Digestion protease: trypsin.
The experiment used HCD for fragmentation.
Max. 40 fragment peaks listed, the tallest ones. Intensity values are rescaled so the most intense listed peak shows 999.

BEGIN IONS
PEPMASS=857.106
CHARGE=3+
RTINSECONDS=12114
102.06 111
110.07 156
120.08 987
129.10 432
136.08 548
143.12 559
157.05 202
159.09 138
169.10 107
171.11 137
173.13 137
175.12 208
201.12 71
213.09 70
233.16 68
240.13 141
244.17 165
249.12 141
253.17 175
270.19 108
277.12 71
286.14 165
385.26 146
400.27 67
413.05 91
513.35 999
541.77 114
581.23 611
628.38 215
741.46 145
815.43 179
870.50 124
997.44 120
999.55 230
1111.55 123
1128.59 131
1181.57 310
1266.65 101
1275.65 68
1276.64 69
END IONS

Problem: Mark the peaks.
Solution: y2 +PK = 244.17; y3 +R = 400.27; y4 +I = 513.35; y5 +D = 628.38; y6 +L = 741.46; y7 +E = 870.50; y8 +E = 999.55; y9 +E = 1128.59; y10 +F = 1275.65; b2 +GI = 171.11; b3 +D = 286.14; b8 = 997.44; b10 +LA = 1181.57; y1-H2O = 129.10; y9-NH3 = 1111.55; b11-H2O = 1276.64; a2 = 143.12; int. FE-CO = 249.12; int. IR = 270.19; int. FE = 277.12; imm E = 102.06; imm F = 120.08; imm Y = 136.08

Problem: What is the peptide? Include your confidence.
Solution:
1. GIDYYDRNLALFEEELDIRPK: 0.99

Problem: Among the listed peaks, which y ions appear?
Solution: y2, y3, y4, y5, y6, y7, y8, y9 and y10.

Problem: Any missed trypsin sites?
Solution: Cleavage did not occur after R7; the total is 1.